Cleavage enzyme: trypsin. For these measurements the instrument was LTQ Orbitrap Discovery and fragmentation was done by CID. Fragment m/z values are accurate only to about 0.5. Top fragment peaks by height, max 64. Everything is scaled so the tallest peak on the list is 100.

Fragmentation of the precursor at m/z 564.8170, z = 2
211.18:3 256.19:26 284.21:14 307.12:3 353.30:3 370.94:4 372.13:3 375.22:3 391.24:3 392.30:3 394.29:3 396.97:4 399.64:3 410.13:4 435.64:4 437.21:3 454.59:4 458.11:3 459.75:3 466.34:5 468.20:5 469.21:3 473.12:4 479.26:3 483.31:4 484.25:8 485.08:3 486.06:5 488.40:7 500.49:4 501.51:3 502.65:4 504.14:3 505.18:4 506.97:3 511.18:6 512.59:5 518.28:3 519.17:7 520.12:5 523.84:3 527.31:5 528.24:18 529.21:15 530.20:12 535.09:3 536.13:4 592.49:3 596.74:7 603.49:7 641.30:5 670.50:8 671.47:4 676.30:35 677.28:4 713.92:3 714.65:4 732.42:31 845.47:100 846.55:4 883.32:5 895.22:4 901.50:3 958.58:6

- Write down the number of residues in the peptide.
  9 amino acid residues.

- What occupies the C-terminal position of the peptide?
  Arginine, symbol R.

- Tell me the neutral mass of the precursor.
  Mass (neutral) 1127.619 Da, computed as (m/z − 1.00728) × 2.

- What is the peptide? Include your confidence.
    [+57.0215]-LLIEDLEAR | strong

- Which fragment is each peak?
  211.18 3 unknown
256.19 26 a2
284.21 14 b2
307.12 3 unknown
353.30 3 unknown
370.94 4 unknown
372.13 3 unknown
375.22 3 y3
391.24 3 unknown
392.30 3 unknown
394.29 3 unknown
396.97 4 unknown
399.64 3 unknown
410.13 4 unknown
435.64 4 unknown
437.21 3 unknown
454.59 4 unknown
458.11 3 unknown
459.75 3 unknown
466.34 5 unknown
468.20 5 unknown
469.21 3 unknown
473.12 4 unknown
479.26 3 unknown
483.31 4 unknown
484.25 8 unknown
485.08 3 unknown
486.06 5 unknown
488.40 7 y4
500.49 4 unknown
501.51 3 unknown
502.65 4 unknown
504.14 3 unknown
505.18 4 unknown
506.97 3 unknown
511.18 6 unknown
512.59 5 unknown
518.28 3 unknown
519.17 7 unknown
520.12 5 unknown
523.84 3 unknown
527.31 5 unknown
528.24 18 unknown
529.21 15 unknown
530.20 12 unknown
535.09 3 unknown
536.13 4 unknown
592.49 3 unknown
596.74 7 unknown
603.49 7 unknown
641.30 5 b5
670.50 8 unknown
671.47 4 unknown
676.30 35 unknown
677.28 4 unknown
713.92 3 unknown
714.65 4 unknown
732.42 31 y6
845.47 100 y7
846.55 4 y7 isotope
883.32 5 unknown
895.22 4 unknown
901.50 3 unknown
958.58 6 y8

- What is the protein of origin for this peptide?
  NADH dehydrogenase [ubiquinone] 1 alpha subcomplex subunit 13 (Ndufa13, Q9ERS2), residues 60 to 68.

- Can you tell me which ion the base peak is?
  The ion y7 accounts for m/z 845.47: the last 7 residues (IEDLEAR), charge 1+.